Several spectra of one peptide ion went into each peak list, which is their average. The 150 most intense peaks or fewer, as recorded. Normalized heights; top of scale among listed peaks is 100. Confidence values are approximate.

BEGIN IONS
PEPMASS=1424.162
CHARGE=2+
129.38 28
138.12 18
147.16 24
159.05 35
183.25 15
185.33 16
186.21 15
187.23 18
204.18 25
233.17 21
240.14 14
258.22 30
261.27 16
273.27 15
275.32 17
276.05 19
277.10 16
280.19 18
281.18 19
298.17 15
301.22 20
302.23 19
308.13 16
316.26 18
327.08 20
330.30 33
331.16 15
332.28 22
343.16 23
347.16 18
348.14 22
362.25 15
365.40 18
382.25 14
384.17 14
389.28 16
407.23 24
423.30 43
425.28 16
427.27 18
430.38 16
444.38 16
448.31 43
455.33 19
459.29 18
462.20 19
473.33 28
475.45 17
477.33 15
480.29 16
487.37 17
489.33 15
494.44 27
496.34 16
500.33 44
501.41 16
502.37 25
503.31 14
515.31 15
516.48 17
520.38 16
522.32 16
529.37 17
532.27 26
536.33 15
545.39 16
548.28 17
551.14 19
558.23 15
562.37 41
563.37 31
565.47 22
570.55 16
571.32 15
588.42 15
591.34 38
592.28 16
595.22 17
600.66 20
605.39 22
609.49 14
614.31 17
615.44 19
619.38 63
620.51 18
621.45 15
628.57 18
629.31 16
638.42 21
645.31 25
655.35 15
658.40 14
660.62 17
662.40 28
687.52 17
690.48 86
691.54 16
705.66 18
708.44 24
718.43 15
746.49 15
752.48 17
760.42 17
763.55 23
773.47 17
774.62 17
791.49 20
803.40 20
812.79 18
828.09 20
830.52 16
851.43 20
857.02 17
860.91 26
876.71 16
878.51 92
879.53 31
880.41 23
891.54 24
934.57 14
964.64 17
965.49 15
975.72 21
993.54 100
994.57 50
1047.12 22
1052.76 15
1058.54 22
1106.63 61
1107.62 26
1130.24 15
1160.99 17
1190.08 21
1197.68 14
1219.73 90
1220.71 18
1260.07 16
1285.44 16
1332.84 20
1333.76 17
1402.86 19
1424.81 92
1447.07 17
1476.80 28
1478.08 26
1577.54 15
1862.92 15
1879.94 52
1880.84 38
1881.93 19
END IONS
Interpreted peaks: 147.16 y1 +K | 347.16 y3 +AE | 448.31 y4 +T | 619.38 y6 +GN | 690.48 y7 +A | 791.49 y8 +T | 878.51 y9 +S | 993.54 y10 +D | 1106.63 y11 +L | 1219.73 y12 +L | 1332.84 y13 +I | 1476.80 y15 +GS | 1879.94 y19 | 261.27 b2 +LF | 348.14 b3 +S | 258.22 y2-H2O | 773.47 y8-H2O | 1862.92 y19-NH3 | 330.30 b3-H2O | 851.43 b7-H2O | 233.17 a2 | 562.37 y5 or b5 | 620.51 y6 iso1 | 691.54 y7 iso1 | 879.53 y9 iso1 | 994.57 y10 iso1 | 1107.62 y11 iso1 | 1220.71 y12 iso1 | 1333.76 y13 iso1 | 1880.84 y19 iso1
What it could be:
- LFSVDC[+57.0215]FVGGC[+57.0215]EGSILLDSTAGNTAEK, confident, 99%
Modifications: carbamidomethylation on C6 and carbamidomethylation on C11; Chemical formula: C121H191N31O44S2

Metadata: Sample organism: Zea mays. Fragmentation method: HCD. Fragment masses are of low resolution, good to about 0.5 m/z.